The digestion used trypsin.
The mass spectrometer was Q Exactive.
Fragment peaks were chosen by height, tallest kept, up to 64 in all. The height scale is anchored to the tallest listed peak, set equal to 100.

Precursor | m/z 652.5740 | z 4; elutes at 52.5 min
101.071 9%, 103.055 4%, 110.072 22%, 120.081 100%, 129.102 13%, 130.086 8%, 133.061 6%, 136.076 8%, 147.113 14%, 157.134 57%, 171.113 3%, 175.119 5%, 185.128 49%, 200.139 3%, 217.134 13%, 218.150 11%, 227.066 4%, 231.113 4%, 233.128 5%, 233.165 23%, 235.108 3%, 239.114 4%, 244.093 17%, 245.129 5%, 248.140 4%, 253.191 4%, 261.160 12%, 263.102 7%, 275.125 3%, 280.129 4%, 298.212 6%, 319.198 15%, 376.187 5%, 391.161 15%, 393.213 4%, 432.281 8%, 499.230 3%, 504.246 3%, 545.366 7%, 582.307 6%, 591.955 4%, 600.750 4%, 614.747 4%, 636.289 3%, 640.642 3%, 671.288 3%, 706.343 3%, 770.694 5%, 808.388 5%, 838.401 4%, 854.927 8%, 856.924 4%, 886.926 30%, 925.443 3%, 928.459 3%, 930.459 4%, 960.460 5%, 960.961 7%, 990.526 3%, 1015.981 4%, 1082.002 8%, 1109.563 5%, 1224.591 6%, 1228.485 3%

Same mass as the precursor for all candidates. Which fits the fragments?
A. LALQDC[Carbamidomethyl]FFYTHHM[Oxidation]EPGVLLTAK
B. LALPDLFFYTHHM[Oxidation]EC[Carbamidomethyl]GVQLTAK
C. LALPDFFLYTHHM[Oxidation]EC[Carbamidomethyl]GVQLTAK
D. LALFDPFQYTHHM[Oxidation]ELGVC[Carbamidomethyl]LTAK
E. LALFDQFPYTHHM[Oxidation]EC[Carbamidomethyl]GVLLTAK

LALFDQFPYTHHM[Oxidation]EC[Carbamidomethyl]GVLLTAK (E).

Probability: 0.99
Labelled peaks: 101.07 -> imm. Q, 110.07 -> imm. H, 120.08 -> imm. F, 129.10 -> y(1)-H2O, 130.09 -> y(1)-NH3, 136.08 -> imm. Y, 147.11 -> y(1), 157.13 -> a(2), 185.13 -> b(2), 200.14 -> y(2)-H2O, 217.13 -> internal-FP-CO, 218.15 -> y(2), 233.17 -> internal-LF-CO, 235.11 -> internal-FD-CO, 239.11 -> internal-TH, 244.09 -> internal-DQ, 245.13 -> internal-FP, 261.16 -> internal-LF, 263.10 -> internal-FD, 275.13 -> internal-HH, 298.21 -> b(3), 319.20 -> y(3), 376.19 -> internal-LFD, 391.16 -> internal-FDQ, 432.28 -> y(4), 499.23 -> internal-PYTH, 504.25 -> internal-LFDQ, 545.37 -> y(5), 636.29 -> internal-PYTHH, 640.64 -> y(16)³⁺, 706.34 -> y(12)²⁺, 770.69 -> y(19)³⁺, 808.39 -> y(20)³⁺, 838.40 -> y(14)²⁺, 854.93 -> y(15)-CH4SO²⁺, 886.93 -> y(15)²⁺, 928.46 -> y(16)-CH4SO²⁺, 960.46 -> y(16)²⁺, 960.96 -> y(16)²⁺ isotope, 990.53 -> y(9), 1015.98 -> y(17)-NH3²⁺, 1082.00 -> y(18)²⁺